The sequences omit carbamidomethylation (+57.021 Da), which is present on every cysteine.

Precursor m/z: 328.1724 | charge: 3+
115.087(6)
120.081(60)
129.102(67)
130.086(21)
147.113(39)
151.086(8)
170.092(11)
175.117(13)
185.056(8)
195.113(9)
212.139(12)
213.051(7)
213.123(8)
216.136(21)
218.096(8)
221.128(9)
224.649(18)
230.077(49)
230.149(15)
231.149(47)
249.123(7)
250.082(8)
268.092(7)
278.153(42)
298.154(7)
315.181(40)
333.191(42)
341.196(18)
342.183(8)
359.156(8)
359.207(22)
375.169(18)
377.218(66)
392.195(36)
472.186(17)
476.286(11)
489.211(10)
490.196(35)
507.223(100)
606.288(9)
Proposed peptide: KTFVDNMK
Certainty: 0.99
Modified residues: none; Precursor mass error: +0.0 ppm; Bonds covered: 6 of 7; Source protein: Alpha-N-acetylneuraminide alpha-2,8-sialyltransferase (ST8SIA1, Q92185); Species: Homo sapiens
Annotation: 507.223 is y4, 129.102 is y1-H2O, 377.218 is b3, 120.081 is imm. F, 230.077 is internal-DN, 278.153 is y2, 147.113 is y1, 392.195 is y3, 490.196 is y4-NH3, 359.207 is b3-H2O, 130.086 is y1-NH3, 375.169 is y3-NH3, 230.149 is b2, 212.139 is b2-H2O, 476.286 is b4, 489.211 is y4-H2O, 606.288 is y5, 221.128 is internal-TF-CO, 213.123 is b2-NH3, 249.123 is internal-TF

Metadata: Sample species: Homo sapiens. Digestion was done with trypsin. Tandem mass spectra were obtained by HCD.